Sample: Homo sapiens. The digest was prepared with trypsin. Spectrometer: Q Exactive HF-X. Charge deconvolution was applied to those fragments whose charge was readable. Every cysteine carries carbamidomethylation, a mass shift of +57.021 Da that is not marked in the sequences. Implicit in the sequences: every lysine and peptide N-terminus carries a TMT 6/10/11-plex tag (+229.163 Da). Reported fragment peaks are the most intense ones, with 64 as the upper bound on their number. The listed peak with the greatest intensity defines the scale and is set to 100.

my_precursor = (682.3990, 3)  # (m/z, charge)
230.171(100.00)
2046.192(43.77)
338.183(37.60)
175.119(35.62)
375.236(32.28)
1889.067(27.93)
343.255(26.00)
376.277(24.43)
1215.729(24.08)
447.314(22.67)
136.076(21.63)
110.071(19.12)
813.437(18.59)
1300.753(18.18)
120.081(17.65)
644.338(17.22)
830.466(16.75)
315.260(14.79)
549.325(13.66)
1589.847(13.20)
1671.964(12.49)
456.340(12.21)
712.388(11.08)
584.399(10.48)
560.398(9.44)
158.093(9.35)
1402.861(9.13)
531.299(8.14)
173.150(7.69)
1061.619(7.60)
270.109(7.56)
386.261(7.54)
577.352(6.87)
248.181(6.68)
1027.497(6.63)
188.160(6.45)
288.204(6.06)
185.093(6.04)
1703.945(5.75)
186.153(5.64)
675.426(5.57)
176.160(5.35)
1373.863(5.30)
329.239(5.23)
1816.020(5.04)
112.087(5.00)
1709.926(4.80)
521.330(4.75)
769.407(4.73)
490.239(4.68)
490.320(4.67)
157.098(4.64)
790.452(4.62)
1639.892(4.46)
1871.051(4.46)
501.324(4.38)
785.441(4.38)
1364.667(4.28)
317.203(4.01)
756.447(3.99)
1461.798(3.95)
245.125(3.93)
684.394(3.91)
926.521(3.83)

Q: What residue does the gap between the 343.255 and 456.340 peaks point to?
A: A gap of 113.085 fits leucine or isoleucine (L/I), residue mass 113.084.

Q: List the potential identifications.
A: LLQMDLTKPGDISR
Assignment confidence: 0.99

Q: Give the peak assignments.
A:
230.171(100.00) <cleaved tag>
2046.192(43.77) <?>
338.183(37.60) <?>
175.119(35.62) <y1>
375.236(32.28) <y3>
1889.067(27.93) <?>
343.255(26.00) <b1>
376.277(24.43) <?>
1215.729(24.08) <y9>
447.314(22.67) <?>
136.076(21.63) <?>
110.071(19.12) <?>
813.437(18.59) <b5-NH3>
1300.753(18.18) <?>
120.081(17.65) <?>
644.338(17.22) <y6>
830.466(16.75) <b5>
315.260(14.79) <a1>
549.325(13.66) <?>
1589.847(13.20) <y12>
1671.964(12.49) <?>
456.340(12.21) <b2>
712.388(11.08) <?>
584.399(10.48) <b3>
560.398(9.44) <?>
158.093(9.35) <y1-NH3>
1402.861(9.13) <?>
531.299(8.14) <?>
173.150(7.69) <?>
1061.619(7.60) <?>
270.109(7.56) <int PGD>
386.261(7.54) <?>
577.352(6.87) <?>
248.181(6.68) <?>
1027.497(6.63) <?>
188.160(6.45) <?>
288.204(6.06) <?>
185.093(6.04) <?>
1703.945(5.75) <?>
186.153(5.64) <?>
675.426(5.57) <?>
176.160(5.35) <?>
1373.863(5.30) <?>
329.239(5.23) <?>
1816.020(5.04) <?>
112.087(5.00) <immonium R-NH3>
1709.926(4.80) <?>
521.330(4.75) <?>
769.407(4.73) <?>
490.239(4.68) <?>
490.320(4.67) <?>
157.098(4.64) <?>
790.452(4.62) <?>
1639.892(4.46) <?>
1871.051(4.46) <?>
501.324(4.38) <?>
785.441(4.38) <?>
1364.667(4.28) <?>
317.203(4.01) <?>
756.447(3.99) <?>
1461.798(3.95) <y11>
245.125(3.93) <y2-NH3>
684.394(3.91) <?>
926.521(3.83) <b6-NH3>

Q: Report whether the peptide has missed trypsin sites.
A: No.